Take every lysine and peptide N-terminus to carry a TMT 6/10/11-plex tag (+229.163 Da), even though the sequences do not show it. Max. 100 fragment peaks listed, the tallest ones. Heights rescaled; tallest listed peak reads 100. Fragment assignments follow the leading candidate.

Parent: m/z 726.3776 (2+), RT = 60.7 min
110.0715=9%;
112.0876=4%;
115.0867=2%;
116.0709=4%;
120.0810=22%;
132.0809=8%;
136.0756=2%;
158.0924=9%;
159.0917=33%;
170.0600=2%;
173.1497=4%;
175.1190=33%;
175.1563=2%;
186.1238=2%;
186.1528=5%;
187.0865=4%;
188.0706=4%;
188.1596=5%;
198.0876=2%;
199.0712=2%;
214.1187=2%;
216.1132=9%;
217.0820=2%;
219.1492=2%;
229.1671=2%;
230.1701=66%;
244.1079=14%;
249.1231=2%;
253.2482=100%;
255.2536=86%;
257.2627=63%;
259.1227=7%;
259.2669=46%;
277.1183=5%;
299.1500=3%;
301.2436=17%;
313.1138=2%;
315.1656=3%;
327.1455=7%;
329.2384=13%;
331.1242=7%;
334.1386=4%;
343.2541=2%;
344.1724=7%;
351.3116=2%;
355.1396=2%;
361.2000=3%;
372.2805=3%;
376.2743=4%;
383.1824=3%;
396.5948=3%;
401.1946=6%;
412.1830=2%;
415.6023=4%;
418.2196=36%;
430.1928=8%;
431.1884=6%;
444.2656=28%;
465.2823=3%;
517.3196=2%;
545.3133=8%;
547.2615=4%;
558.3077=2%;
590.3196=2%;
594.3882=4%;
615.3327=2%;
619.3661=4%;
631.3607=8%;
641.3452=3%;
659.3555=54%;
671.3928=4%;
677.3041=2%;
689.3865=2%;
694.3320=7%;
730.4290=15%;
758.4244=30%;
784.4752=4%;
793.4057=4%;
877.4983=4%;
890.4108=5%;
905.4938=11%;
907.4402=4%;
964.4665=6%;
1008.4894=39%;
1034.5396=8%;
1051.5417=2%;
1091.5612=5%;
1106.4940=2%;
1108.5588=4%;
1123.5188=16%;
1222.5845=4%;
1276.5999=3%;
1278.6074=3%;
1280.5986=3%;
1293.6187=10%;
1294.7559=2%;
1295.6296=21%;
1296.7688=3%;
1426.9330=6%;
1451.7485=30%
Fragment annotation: 175.1190 y1 +R | 361.2000 y2 +W | 418.2196 y3 +G | 547.2615 y4 +E | 694.3320 y5 +F | 793.4057 y6 +V | 907.4402 y7 +N | 1008.4894 y8 +T | 1123.5188 y9 +D | 329.2384 b1 +V | 444.2656 b2 +D | 545.3133 b3 +T | 659.3555 b4 +N | 758.4244 b5 +V | 905.4938 b6 +F | 1034.5396 b7 +E | 1091.5612 b8 +G | 158.0924 y1-NH3 | 344.1724 y2-NH3 | 401.1946 y3-NH3 | 677.3041 y5-NH3 | 890.4108 y7-NH3 | 1106.4940 y9-NH3 | 641.3452 b4-H2O | 301.2436 a1 | 517.3196 a3 | 631.3607 a4 | 730.4290 a5 | 877.4983 a6 | 1451.7485 precursor | 313.1138 internal DTN-H2O | 315.1656 internal TNV | 331.1242 internal DTN | 334.1386 internal FEG | 430.1928 internal DTNV | 112.0876 Imm-R-NH3 | 120.0810 Imm-F | 159.0917 Imm-W | 230.1701 whole tag
Possible peptides:
1. VDTNVFEGWR (prob. 99%)
Monoisotopic mass: 1450.7408 Da
Precursor error: -0.1 ppm
Species: Pisum sativum
Stretches of unproven order: none

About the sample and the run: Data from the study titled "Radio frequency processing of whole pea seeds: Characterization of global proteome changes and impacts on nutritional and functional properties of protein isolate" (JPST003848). The sample derives from Lathyrus oleraceus subsp. oleraceus. Experimental condition: material: seed protein isolate. Digestion: trypsin. MS used: Q Exactive.